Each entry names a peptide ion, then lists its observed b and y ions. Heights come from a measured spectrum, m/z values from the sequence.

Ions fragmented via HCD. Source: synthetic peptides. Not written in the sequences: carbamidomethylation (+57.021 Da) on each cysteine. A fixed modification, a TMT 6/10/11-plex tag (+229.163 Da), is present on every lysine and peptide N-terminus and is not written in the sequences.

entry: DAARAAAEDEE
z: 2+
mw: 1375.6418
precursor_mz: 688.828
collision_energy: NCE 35
data:
  148.06: 300  # y1
  345.20: 900  # b1
  357.71: 200  # b5^2
  392.13: 100  # y3
  393.23: 300  # b6^2
  416.23: 200  # b2
  428.75: 300  # b7^2
  487.27: 200  # b3
  493.27: 1600  # b8^2
  550.78: 10000  # b9^2
  615.30: 2300  # b10^2
  643.37: 100  # b4
  961.42: 200  # y9
  985.53: 100  # b8
  1032.46: 1000  # y10
  1100.55: 200  # b9

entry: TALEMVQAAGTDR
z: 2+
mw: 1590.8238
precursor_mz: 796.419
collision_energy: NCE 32
data:
  175.12: 10000  # y1
  290.15: 300  # y2
  331.22: 4700  # b1
  391.19: 500  # y3
  402.26: 5898  # b2
  448.22: 1100  # y4
  515.34: 3601  # b3
  519.25: 1300  # y5
  590.29: 1801  # y6
  644.38: 7598  # b4
  718.35: 2200  # y7
  775.42: 7500  # b5
  817.42: 2300  # y8
  874.49: 5400  # b6
  948.46: 5000  # y9
  1002.55: 3899  # b7
  1073.59: 3101  # b8
  1077.50: 4500  # y10
  1144.62: 2700  # b9
  1190.58: 3601  # y11
  1201.64: 700  # b10
  1261.62: 7100  # y12
  1417.72: 3899  # b12

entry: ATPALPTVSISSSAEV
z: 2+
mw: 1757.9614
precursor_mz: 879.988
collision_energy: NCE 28
data:
  247.13: 600  # y2
  301.21: 300  # b1
  402.26: 700  # b2
  405.20: 300  # y4
  492.23: 800  # y5
  570.34: 1200  # b4
  579.26: 1100  # y6
  683.43: 10000  # b5
  881.53: 1200  # b7
  980.60: 3401  # b8
  1067.63: 1700  # b9
  1076.55: 700  # y11
  1180.71: 1899  # b10
  1267.75: 1300  # b11

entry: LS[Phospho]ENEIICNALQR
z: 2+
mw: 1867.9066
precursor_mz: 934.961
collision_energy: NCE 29
data:
  175.12: 7500  # y1
  303.18: 1700  # y2
  343.25: 10000  # b1
  416.26: 1700  # y3
  487.30: 1500  # y4
  510.25: 2400  # b2
  601.34: 2100  # y5
  639.30: 1300  # b3
  753.34: 900  # b4
  761.37: 5298  # y6
  874.46: 5298  # y7
  882.38: 2700  # b5
  987.54: 4600  # y8
  995.46: 3000  # b6
  1108.55: 2000  # b7
  1116.58: 1801  # y9
  1230.63: 3899  # y10
  1359.67: 4199  # y11
  1453.66: 700  # b10
  1526.67: 400  # y12

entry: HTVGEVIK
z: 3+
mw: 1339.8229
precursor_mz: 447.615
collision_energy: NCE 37
data:
  184.12: 800  # b1^2
  234.64: 1500  # b2^2
  245.18: 300  # y2^2
  284.18: 500  # b3^2
  312.69: 1700  # b4^2
  367.23: 3501  # b1
  376.28: 10000  # y1
  377.21: 1801  # b5^2
  468.28: 3799  # b2
  489.36: 8398  # y2
  567.35: 1400  # b3
  588.43: 2200  # y3
  624.37: 2300  # b4
  717.47: 400  # y4
  753.41: 4500  # b5
  774.49: 1899  # y5
  852.48: 500  # b6